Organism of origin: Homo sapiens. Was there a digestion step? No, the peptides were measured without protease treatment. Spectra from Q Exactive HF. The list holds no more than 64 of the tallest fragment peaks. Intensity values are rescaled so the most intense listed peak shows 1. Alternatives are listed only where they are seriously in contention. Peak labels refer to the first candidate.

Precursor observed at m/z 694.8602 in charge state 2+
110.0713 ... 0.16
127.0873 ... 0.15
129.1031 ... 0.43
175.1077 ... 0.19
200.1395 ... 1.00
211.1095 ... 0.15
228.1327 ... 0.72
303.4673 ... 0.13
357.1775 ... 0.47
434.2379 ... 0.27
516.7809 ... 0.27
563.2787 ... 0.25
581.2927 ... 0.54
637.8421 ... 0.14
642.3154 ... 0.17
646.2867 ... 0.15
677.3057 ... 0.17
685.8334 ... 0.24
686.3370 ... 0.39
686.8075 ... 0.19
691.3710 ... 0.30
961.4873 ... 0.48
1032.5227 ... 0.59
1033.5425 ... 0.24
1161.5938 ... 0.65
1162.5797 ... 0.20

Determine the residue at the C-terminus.
That is serine (S).

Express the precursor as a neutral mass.
1387.706 Da, obtained as 2 × (m/z − 1.00728).

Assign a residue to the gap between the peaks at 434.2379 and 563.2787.
The difference is 129.0408, which corresponds to glutamate (E), residue mass 129.0426.

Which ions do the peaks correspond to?
434.24 = y4+; 563.28 = y5+; 691.37 = y6+; 961.49 = y9+; 1032.52 = y10+; 516.78 = y10++; 1161.59 = y11+; 581.29 = y11++; 637.84 = y12++; 228.13 = b2+; 357.18 = b3+; 211.11 = b2-NH3+; 200.14 = a2+; 686.34 = parent-NH3++

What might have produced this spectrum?
#1 NLEAGNVKETRAS	0.99

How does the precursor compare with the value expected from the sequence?
m/z (calc) = 694.8601; error = +0.2 ppm.

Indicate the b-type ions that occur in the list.
b2 and b3.

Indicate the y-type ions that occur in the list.
y4, y5, y6, y9, y10, y11 and y12.

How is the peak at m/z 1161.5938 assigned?
The signal at m/z 1161.5938 corresponds to y11+, namely the last 11 residues (EAGNVKETRAS), charge 1+.